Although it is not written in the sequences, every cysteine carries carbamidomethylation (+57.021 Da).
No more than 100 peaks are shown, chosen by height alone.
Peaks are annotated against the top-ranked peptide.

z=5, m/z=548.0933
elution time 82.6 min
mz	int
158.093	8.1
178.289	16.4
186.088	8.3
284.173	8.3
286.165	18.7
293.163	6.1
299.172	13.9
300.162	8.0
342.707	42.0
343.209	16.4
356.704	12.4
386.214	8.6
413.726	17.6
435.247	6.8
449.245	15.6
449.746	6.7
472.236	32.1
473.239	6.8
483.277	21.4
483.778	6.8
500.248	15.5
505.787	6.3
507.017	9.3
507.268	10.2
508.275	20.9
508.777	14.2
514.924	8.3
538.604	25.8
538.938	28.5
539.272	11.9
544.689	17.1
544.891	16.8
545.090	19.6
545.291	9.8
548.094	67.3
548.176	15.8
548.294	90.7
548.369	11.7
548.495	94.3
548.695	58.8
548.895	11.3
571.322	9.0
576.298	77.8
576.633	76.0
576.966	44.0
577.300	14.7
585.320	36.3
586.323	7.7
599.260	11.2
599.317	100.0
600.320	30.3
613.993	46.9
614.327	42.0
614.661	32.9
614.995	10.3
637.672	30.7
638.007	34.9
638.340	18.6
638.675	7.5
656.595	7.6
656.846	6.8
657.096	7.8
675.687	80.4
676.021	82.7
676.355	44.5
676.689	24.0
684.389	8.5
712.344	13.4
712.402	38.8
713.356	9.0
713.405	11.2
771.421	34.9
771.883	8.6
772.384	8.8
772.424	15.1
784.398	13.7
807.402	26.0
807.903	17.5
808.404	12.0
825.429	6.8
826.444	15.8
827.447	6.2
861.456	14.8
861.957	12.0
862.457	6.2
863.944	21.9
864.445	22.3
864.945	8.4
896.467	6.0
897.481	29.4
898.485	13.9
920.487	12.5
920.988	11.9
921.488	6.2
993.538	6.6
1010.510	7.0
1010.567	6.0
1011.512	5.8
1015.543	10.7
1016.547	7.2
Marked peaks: 158.093: int(NA-CO); 186.088: int(NA); 284.173: y2; 293.163: y5(2+); 299.172: int(INA); 300.162: b5(2+); 356.704: b6(2+); 386.214: y7(2+); 413.726: b7(2+); 449.245: b8(2+); 449.746: b8(2+)+i; 472.236: y4; 473.239: y4+i; 500.248: b4; 505.787: b9(2+); 508.275: y9(2+); 508.777: y9(2+)+i; 514.924: y14(3+); 538.604: y15(3+); 538.938: y15(3+)+i; 539.272: y15(3+)+2i; 544.689: parent-NH3(5+); 544.891: parent-NH3(5+)+i; 545.090: parent-NH3(5+)+2i; 545.291: parent-NH3(5+)+3i; 548.094: parent(5+); 548.294: parent(5+)+i; 548.495: parent(5+)+2i; 548.695: parent(5+)+3i; 571.322: a5; 576.298: y16(3+); 576.633: y16(3+)+i; 576.966: y16(3+)+2i; 577.300: y16(3+)+3i; 585.320: y5; 586.323: y5+i; 599.317: b5; 600.320: b5+i; 613.993: y17(3+); 614.327: y17(3+)+i; 614.661: y17(3+)+2i; 614.995: y17(3+)+3i; 637.672: y18(3+); 638.007: y18(3+)+i; 638.340: y18(3+)+2i; 638.675: y18(3+)+3i; 675.687: y19(3+); 676.021: y19(3+)+i; 676.355: y19(3+)+2i; 676.689: y19(3+)+3i; 684.389: y6; 712.402: b6; 713.405: b6+i; 771.421: y7; 771.883: y14(2+); 772.384: y14(2+)+i; 772.424: y7+i; 807.402: y15(2+); 807.903: y15(2+)+i; 808.404: y15(2+)+2i; 826.444: b7; 827.447: b7+i; 861.456: b16(2+); 861.957: b16(2+)+i; 862.457: b16(2+)+2i; 863.944: y16(2+); 864.445: y16(2+)+i; 864.945: y16(2+)+2i; 897.481: b8; 898.485: b8+i; 920.487: y17(2+); 920.988: y17(2+)+i; 921.488: y17(2+)+2i; 993.538: b9-NH3; 1010.567: b9; 1015.543: y9; 1016.547: y9+i
Suggested sequence: IDRDVINALIAGHFADPFSVLGMHK (0.99)
Modifications: none
Elemental formula: C124H194N34O34S
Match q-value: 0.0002
From protein: 1,4-alpha-glucan branching enzyme GlgB (glgB, Q8X6X6)
Protein positions: 5-29
Neutral mass: 2735.430 Da
Stretches of unproven order: I1-D4, G12-D16, P17-F18, G22-M23, H24-K25

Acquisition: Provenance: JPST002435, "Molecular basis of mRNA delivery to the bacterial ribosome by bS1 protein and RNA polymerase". The sample comes from Escherichia coli. Sample conditions: fraction: peptide SEC fraction 7. The protease here was trypsin. Fragment spectra were generated by HCD and measured on Orbitrap Fusion Lumos.